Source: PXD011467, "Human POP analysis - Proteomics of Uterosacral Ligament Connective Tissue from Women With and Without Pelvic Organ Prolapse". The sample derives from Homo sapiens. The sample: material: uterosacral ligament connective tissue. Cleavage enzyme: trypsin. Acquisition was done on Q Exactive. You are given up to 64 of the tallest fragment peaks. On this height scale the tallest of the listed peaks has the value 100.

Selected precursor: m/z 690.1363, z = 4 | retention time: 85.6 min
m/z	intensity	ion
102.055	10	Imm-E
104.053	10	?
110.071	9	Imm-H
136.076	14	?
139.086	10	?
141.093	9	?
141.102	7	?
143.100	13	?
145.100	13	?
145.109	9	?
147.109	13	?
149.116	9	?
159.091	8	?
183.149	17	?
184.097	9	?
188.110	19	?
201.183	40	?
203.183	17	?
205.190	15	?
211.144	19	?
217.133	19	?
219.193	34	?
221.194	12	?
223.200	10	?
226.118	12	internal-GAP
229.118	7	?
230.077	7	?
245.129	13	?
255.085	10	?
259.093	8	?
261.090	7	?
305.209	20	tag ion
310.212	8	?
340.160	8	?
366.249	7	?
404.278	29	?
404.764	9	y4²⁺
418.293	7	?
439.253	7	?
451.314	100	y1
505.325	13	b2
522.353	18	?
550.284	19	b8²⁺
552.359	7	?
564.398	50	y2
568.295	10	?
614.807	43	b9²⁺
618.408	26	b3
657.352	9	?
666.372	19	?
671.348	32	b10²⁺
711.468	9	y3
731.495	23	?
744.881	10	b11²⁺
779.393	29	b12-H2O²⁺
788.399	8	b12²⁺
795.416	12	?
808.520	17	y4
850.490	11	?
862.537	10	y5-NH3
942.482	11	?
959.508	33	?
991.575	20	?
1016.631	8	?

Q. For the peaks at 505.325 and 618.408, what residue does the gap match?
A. Spacing 113.083 -> leucine or isoleucine (L/I), residue mass 113.084.

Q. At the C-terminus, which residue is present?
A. The residue is lysine (K).

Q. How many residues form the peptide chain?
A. Its length is 20 residues.

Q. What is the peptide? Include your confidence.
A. {"[iTRAQ8plex]-TVIGDHGDELFSVFGAPFLK[iTRAQ8plex]": 0.90}

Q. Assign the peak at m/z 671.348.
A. Peak at m/z 671.348, assigned b10²⁺: the first 10 residues (TVIGDHGDEL), charge 2+.

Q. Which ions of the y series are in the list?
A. y1, y2, y3 and y4.